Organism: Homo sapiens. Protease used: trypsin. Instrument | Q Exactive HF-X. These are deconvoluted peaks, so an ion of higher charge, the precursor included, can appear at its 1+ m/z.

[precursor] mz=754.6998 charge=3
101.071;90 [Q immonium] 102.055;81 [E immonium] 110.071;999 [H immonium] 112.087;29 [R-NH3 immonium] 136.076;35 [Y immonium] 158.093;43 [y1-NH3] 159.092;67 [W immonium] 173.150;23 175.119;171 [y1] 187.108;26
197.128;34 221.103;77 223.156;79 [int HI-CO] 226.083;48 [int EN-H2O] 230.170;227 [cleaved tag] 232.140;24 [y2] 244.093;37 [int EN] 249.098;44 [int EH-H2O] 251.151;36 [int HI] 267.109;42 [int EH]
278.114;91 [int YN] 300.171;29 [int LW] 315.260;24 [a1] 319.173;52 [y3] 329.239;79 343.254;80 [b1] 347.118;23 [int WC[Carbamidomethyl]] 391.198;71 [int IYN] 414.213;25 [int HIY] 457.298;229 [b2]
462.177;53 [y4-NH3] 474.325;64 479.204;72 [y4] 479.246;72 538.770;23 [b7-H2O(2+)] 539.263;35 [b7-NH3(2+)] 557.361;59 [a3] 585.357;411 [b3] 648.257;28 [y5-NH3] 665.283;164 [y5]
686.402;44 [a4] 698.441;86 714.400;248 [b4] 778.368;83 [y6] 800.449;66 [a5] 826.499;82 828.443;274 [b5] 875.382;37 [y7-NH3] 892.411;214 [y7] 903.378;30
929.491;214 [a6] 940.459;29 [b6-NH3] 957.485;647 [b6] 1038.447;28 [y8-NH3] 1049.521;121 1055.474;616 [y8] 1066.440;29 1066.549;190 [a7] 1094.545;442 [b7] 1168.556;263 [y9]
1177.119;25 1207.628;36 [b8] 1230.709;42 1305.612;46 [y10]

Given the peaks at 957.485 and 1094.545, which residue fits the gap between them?
The spacing of 137.060 matches histidine (H), whose residue mass is 137.059.

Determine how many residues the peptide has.
16 amino acid residues.

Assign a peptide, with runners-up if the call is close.
[TMT6plex]-LNQENEHIYNLWC[Carbamidomethyl]SGR
Confidence: 99%

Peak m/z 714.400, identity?
The signal at m/z 714.400 corresponds to b4, namely the first 4 residues (LNQE), charge 1+.

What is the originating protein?
PAT complex subunit CCDC47 (CCDC47, Q96A33), residues 197 to 212.

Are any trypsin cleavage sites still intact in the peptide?
Missed sites: 0.